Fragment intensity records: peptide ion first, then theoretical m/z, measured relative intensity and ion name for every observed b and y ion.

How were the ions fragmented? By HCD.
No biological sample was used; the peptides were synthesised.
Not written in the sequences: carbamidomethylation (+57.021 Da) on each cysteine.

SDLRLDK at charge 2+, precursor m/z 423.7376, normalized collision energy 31
[147.113, 41] "y1+"
[203.066, 17] "b2+"
[236.629, 1] "b4++"
[262.140, 10] "y2+"
[266.166, 1] "y4++"
[316.150, 1] "b3+"
[322.708, 100] "y5++"
[350.685, 1] "b6++"
[375.224, 6] "y3+"
[380.222, 12] "y6++"
[472.251, 15] "b4+"
[531.325, 12] "y4+"
[585.336, 5] "b5+"
[644.409, 32] "y5+"
[700.362, 38] "b6+"
[759.436, 14] "y6+"

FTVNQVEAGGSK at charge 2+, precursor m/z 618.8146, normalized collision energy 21
[147.113, 12] "y1+"
[234.145, 5] "y2+"
[249.123, 76] "b2+"
[291.166, 6] "y3+"
[348.188, 28] "y4+"
[348.192, 28] "b3+"
[419.225, 21] "y5+"
[445.222, 17] "y9++"
[462.235, 18] "b4+"
[494.757, 69] "y10++"
[545.280, 27] "y11++"
[548.267, 60] "y6+"
[590.293, 30] "b5+"
[647.336, 61] "y7+"
[689.362, 8] "b6+"
[775.394, 34] "y8+"
[818.404, 5] "b7+"
[889.437, 100] "y9+"
[889.441, 100] "b8+"
[988.506, 61] "y10+"
[1089.553, 9] "y11+"

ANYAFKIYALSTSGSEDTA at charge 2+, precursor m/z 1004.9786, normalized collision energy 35
[186.087, 72] "b2+"
[191.103, 27] "y2+"
[349.151, 100] "b3+"
[420.188, 50] "b4+"
[567.256, 26] "b5+"
[578.313, 3] "b10++"
[695.351, 12] "b6+"
[744.380, 2] "b14++"
[808.435, 36] "b7+"
[971.499, 10] "b8+"
[1042.536, 14] "b9+"
[1155.620, 6] "b10+"

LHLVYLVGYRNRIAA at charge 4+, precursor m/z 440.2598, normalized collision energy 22
[161.092, 7] "y2+"
[251.150, 3] "b2+"
[340.530, 8] "y9+++"
[364.234, 7] "b3+"
[378.224, 3] "y10+++"
[460.757, 76] "y8++"
[463.303, 18] "b4+"
[510.291, 100] "y9++"
[566.833, 34] "y10++"
[626.366, 30] "b5+"
[648.365, 8] "y11++"
[739.450, 13] "b6+"

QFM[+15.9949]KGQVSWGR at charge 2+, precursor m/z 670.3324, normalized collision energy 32
[175.119, 23] "y1+"
[232.140, 15] "y2+"
[276.134, 21] "b2+"
[418.220, 12] "y3+"
[423.170, 5] "b3+"
[459.251, 12] "y8++"
[505.252, 37] "y4+"
[532.769, 17] "y9++"
[604.320, 24] "y5+"
[606.303, 11] "y10++"
[608.286, 2] "b5+"
[732.379, 16] "y6+"
[789.400, 100] "y7+"
[917.495, 36] "y8+"
[1064.531, 14] "y9+"

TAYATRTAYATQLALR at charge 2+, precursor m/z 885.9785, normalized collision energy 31
[173.092, 29] "b2+"
[175.119, 100] "y1+"
[288.203, 10] "y2+"
[336.155, 39] "b3+"
[359.240, 11] "y3+"
[407.193, 15] "b4+"
[472.324, 12] "y4+"
[500.248, 4] "b9++"
[508.240, 6] "b5+"
[535.767, 9] "b10++"
[586.291, 7] "b11++"
[600.383, 11] "y5+"
[650.320, 25] "b12++"
[664.341, 24] "b6+"
[682.886, 7] "y12++"
[701.430, 15] "y6+"
[706.862, 11] "b13++"
[718.404, 11] "y13++"
[742.381, 8] "b14++"
[765.389, 5] "b7+"
[772.468, 28] "y7+"
[799.936, 11] "y14++"
[835.455, 17] "y15++"
[836.426, 10] "b8+"
[935.531, 47] "y8+"
[999.489, 21] "b9+"
[1006.568, 48] "y9+"
[1070.526, 25] "b10+"
[1107.616, 80] "y10+"
[1171.574, 22] "b11+"
[1299.633, 32] "b12+"
[1483.754, 22] "b14+"
[1596.838, 30] "b15+"

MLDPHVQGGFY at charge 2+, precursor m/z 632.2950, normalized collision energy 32
[182.081, 100] "y1+"
[245.132, 15] "b2+"
[329.150, 37] "y2+"
[360.159, 11] "b3+"
[594.270, 18] "b5+"
[693.339, 18] "b6+"
[807.378, 16] "y7+"
[821.397, 13] "b7+"
[878.419, 6] "b8+"
[904.431, 50] "y8+"
[935.440, 40] "b9+"
[1019.458, 11] "y9+"
[1082.509, 24] "b10+"
[1132.542, 3] "y10+"

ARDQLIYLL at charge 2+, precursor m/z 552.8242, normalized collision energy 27
[132.102, 12] "y1+"
[228.146, 1] "b2+"
[245.186, 25] "y2+"
[292.661, 1] "b5++"
[343.172, 1] "b3+"
[349.203, 10] "b6++"
[408.249, 6] "y3+"
[430.735, 21] "b7++"
[471.231, 1] "b4+"
[487.277, 4] "b8++"
[521.333, 1] "y4+"
[584.315, 12] "b5+"
[697.399, 60] "b6+"
[860.462, 100] "b7+"
[973.547, 27] "b8+"

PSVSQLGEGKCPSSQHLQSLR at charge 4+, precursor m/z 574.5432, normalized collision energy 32
[175.119, 29] "y1+"
[185.092, 62] "b2+"
[284.160, 15] "b3+"
[288.203, 3] "y2+"
[308.692, 3] "y5++"
[371.193, 11] "b4+"
[375.235, 21] "y3+"
[377.222, 32] "y6++"
[384.876, 3] "y10+++"
[438.219, 6] "y11+++"
[441.251, 2] "y7++"
[480.917, 2] "y12+++"
[484.767, 10] "y8++"
[499.251, 32] "b5+"
[499.925, 19] "y13+++"
[503.294, 54] "y4+"
[528.283, 19] "y9++"
[542.939, 4] "y14+++"
[560.598, 5] "b16+++"
[561.946, 27] "y15+++"
[572.277, 11] "b11++"
[576.810, 100] "y10++"
[598.293, 5] "b17+++"
[599.641, 29] "y16+++"
[612.335, 13] "b6+"
[616.378, 54] "y5+"
[640.979, 3] "b18+++"
[642.327, 11] "y17+++"
[656.825, 57] "y11++"
[664.319, 36] "b13++"
[669.357, 5] "b7+"
[671.337, 72] "y18+++"
[704.360, 41] "y19+++"
[707.835, 2] "b14++"
[720.872, 10] "y12++"
[733.371, 67] "y20+++"
[749.383, 38] "y13++"
[753.437, 32] "y6+"
[771.865, 6] "b15++"
[798.399, 10] "b8+"
[813.904, 11] "y14++"
[842.415, 78] "y15++"
[855.421, 8] "b9+"
[881.495, 7] "y7+"
[898.957, 34] "y16++"
[962.987, 4] "y17++"
[968.527, 5] "y8+"
[983.516, 3] "b10+"
[1006.503, 16] "y18++"
[1055.559, 5] "y9+"
[1152.612, 23] "y10+"
[1312.643, 8] "y11+"

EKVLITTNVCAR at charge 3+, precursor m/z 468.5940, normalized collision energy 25
[175.119, 8] "y1+"
[203.597, 2] "y3++"
[246.156, 15] "y2+"
[253.131, 8] "y4++"
[258.145, 4] "b2+"
[310.153, 3] "y5++"
[357.213, 8] "b3+"
[360.677, 8] "y6++"
[393.242, 2] "b7++"
[406.187, 100] "y3+"
[411.200, 4] "y7++"
[470.297, 14] "b4+"
[505.255, 57] "y4+"
[583.381, 14] "b5+"
[619.298, 95] "y5+"
[684.429, 11] "b6+"
[720.346, 42] "y6+"
[821.393, 13] "y7+"
[899.520, 18] "b8+"

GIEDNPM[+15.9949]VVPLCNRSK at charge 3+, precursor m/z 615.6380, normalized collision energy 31
[147.113, 1] "y1+"
[171.113, 25] "b2+"
[300.155, 4] "b3+"
[415.182, 2] "b4+"
[437.732, 20] "y7++"
[487.266, 9] "y8++"
[504.289, 1] "y4+"
[529.225, 1] "b5+"
[536.800, 1] "y9++"
[610.318, 6] "y10++"
[658.844, 60] "y11++"
[664.320, 7] "y5+"
[715.866, 14] "y12++"
[773.379, 13] "y13++"
[777.404, 3] "y6+"
[806.385, 8] "b14++"
[837.901, 37] "y14++"
[872.382, 4] "b8+"
[874.456, 100] "y7+"
[973.525, 21] "y8+"
[1072.593, 10] "y9+"

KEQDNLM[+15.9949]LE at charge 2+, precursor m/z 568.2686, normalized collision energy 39
[148.060, 100] "y1+"
[258.145, 8] "b2+"
[261.145, 73] "y2+"
[308.140, 12] "b5++"
[364.682, 9] "b6++"
[386.203, 15] "b3+"
[408.180, 9] "y3+"
[438.200, 4] "b7++"
[501.230, 19] "b4+"
[615.273, 83] "b5+"
[728.357, 99] "b6+"
[875.393, 22] "b7+"

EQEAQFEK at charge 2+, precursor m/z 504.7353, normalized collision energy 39
[147.113, 96] "y1+"
[258.108, 13] "b2+"
[276.155, 56] "y2+"
[423.224, 100] "y3+"
[551.282, 23] "y4+"
[622.320, 59] "y5+"
[751.362, 44] "y6+"